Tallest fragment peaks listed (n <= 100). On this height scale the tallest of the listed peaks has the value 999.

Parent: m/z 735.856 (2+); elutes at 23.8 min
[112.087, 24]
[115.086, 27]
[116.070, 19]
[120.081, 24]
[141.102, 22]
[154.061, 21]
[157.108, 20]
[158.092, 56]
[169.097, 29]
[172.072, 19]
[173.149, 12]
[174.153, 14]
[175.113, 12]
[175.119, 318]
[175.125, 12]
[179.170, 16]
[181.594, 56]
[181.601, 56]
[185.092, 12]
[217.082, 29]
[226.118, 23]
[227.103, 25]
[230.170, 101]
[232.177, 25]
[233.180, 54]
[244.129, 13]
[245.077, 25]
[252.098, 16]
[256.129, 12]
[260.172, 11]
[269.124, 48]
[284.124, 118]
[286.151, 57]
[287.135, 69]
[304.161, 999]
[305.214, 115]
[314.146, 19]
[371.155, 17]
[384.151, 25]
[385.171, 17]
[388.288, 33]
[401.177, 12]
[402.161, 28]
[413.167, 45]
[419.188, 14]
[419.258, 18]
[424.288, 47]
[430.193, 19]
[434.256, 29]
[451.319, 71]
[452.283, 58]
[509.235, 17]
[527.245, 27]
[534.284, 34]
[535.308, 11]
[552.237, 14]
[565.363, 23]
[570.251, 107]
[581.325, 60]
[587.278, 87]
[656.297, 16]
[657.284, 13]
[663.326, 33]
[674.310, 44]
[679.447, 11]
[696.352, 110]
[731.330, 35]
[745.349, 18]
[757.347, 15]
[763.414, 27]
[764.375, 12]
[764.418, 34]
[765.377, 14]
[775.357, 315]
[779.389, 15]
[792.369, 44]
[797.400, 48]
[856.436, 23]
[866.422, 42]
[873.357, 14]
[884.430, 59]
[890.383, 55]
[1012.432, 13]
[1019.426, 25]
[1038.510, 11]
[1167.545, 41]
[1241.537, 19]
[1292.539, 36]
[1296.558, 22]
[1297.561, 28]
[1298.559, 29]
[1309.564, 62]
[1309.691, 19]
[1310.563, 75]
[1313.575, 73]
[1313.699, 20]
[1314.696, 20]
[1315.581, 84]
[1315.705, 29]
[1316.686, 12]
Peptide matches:
  [TMTpro]-FEDTSPADER (99%)
PTMs: a TMTpro tag on the N-terminus
Elemental formula: C56[13C]7H96N14[15N]2O24
Theoretical neutral mass: 1469.6959 Da
Intensity explained: 65%
Cleavages seen: 8 of 9
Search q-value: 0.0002
From protein: Heat shock protein 75 kDa, mitochondrial (Trap1, Q9CQN1)
Protein positions: 566-575
Observed mass: 1469.697 Da
Assignments: 175.119 = y1 +R | 304.161 = y2 +E | 419.188 = y3 +D | 587.278 = y5 +PA | 674.310 = y6 +S | 775.357 = y7 +T | 890.383 = y8 +D | 1019.426 = y9 +E | 452.283 = b1 +[TMTpro]-F | 581.325 = b2 +E | 696.352 = b3 +D | 797.400 = b4 +T | 884.430 = b5 +S | 1167.545 = b8 +PAD | 157.108 = y1-18 | 158.092 = y1-17 | 286.151 = y2-18 | 287.135 = y2-17 | 401.177 = y3-18 | 402.161 = y3-17 | 570.251 = y5-17 | 656.297 = y6-18 | 657.284 = y6-17 | 757.347 = y7-18 | 873.357 = y8-17 | 779.389 = b4-18 | 866.422 = b5-18 | 424.288 = a1 | 856.436 = a5 | 141.102 = internal PA-28 | 169.097 = internal PA | 185.092 = internal SP | 217.082 = internal DT | 245.077 = internal ED | 256.129 = internal SPA | 284.124 = internal PAD | 371.155 = internal SPAD | 413.167 = internal PADE | 112.087 = R-17 immonium | 120.081 = F immonium | 305.214 = cleaved tag

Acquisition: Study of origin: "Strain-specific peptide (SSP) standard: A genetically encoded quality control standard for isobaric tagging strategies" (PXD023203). The sample was sourced from Mus musculus. A TMTpro 16-plex reference sample built from liver proteomes of eight genetically divergent mouse strains serves as a standard to measure reporter-ion interference, using peptides carrying strain-specific missense variants. The same mixed standard was injected in triplicate with three acquisition methods (high-resolution MS2, SPS-MS3, real-time-search MS3), each with and without FAIMS ion mobility. The sample: material: liver; mixed channels: liver from 8 mouse strains (129S1/SvImJ, A/J, C57BL/6J, CAST/EiJ, NOD/ShiLtJ, NZO/HlLtJ, PWK/PhJ, WSB/EiJ). Proteins were cut into peptides with trypsin. Mass spectrometer: Orbitrap Eclipse. Fragmentation method: HCD.